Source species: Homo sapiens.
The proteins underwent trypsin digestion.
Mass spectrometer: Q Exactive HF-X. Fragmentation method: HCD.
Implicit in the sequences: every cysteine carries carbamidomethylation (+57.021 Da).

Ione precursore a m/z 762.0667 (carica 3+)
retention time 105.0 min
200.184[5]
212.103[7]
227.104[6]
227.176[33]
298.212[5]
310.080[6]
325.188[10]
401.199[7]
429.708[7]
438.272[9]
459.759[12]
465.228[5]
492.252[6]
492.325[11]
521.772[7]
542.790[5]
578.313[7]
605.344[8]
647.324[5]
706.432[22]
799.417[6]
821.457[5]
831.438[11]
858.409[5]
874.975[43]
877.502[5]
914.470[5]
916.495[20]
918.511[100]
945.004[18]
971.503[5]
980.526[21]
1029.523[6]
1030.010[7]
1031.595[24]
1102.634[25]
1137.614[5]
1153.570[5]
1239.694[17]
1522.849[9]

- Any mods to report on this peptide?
  Yes, namely phosphorylation on T5 and a heavy SILAC label on R21.

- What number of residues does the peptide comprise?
  21 residues.

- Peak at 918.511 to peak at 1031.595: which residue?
  Difference 113.084, in line with leucine or isoleucine (L/I) (residue mass 113.084).

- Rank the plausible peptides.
  1. LLAGT[Phospho]PEPSVHALPDALNNLR[Label:13C(6)] - 99%

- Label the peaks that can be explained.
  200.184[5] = ?
212.103[7] = ?
227.104[6] = int PE
227.176[33] = b2
298.212[5] = b3
310.080[6] = int AGT[Phospho]
325.188[10] = ?
401.199[7] = ?
429.708[7] = ?
438.272[9] = b5-H3PO4
459.759[12] = y8++
465.228[5] = ?
492.252[6] = ?
492.325[11] = ?
521.772[7] = ?
542.790[5] = b11-H3PO4++
578.313[7] = b12-H3PO4++
605.344[8] = int PSVHAL
647.324[5] = ?
706.432[22] = y6
799.417[6] = ?
821.457[5] = y7
831.438[11] = ?
858.409[5] = ?
874.975[43] = y16++
877.502[5] = ?
914.470[5] = ?
916.495[20] = y17-H3PO4++
918.511[100] = y8
945.004[18] = y18-H3PO4++
971.503[5] = ?
980.526[21] = y19-H3PO4++
1029.523[6] = ?
1030.010[7] = ?
1031.595[24] = y9
1102.634[25] = y10
1137.614[5] = ?
1153.570[5] = ?
1239.694[17] = y11
1522.849[9] = y14

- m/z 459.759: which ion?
  You are looking at y8++ at m/z 459.759, which corresponds to the last 8 residues (PDALNNLR), charge 2+.

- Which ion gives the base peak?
  Identity of m/z 918.511: y8 - the last 8 residues (PDALNNLR), charge 1+.